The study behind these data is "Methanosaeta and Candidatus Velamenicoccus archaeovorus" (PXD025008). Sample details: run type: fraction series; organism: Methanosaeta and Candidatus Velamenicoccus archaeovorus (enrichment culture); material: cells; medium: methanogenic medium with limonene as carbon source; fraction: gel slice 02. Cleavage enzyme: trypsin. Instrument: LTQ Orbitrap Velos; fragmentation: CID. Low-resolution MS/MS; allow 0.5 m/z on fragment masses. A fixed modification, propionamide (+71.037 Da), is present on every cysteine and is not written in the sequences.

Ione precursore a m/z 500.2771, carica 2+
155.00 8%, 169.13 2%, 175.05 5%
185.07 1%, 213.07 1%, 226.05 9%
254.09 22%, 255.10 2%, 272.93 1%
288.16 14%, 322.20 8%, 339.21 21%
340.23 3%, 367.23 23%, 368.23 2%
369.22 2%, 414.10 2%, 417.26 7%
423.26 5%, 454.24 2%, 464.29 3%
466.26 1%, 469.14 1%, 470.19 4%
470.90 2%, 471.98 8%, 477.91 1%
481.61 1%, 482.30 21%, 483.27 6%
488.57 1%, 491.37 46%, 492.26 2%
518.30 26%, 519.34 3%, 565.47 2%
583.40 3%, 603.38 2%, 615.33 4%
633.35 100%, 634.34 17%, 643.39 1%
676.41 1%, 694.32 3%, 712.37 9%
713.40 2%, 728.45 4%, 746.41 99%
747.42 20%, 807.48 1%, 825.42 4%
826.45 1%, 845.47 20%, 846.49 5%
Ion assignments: 155.00 is b(2); 175.05 is y(1); 226.05 is a(3); 254.09 is b(3); 288.16 is y(2); 339.21 is a(4); 367.23 is b(4); 368.23 is b(4) isotope; 417.26 is y(3); 423.26 is y(7)^2; 464.29 is b(5)-H2O; 471.98 is y(8)^2; 482.30 is b(5); 483.27 is b(5) isotope; 491.37 is parent-H2O^2; 518.30 is y(4); 519.34 is y(4) isotope; 583.40 is b(6); 615.33 is y(5)-H2O; 633.35 is y(5); 634.34 is y(5) isotope; 694.32 is b(7)-H2O; 712.37 is b(7); 713.40 is b(7) isotope; 728.45 is y(6)-H2O; 746.41 is y(6); 747.42 is y(6) isotope; 825.42 is b(8); 826.45 is b(8) isotope; 845.47 is y(7); 846.49 is y(7) isotope
Possible identities:
* GPVLDTEIR, probability 99%
Chemical formula: C43H74N12O15
Precursor mass error: -0.0 ppm
Explained intensity: 92%
Precursor neutral mass: 998.540 Da
Residues whose order the peaks leave open: none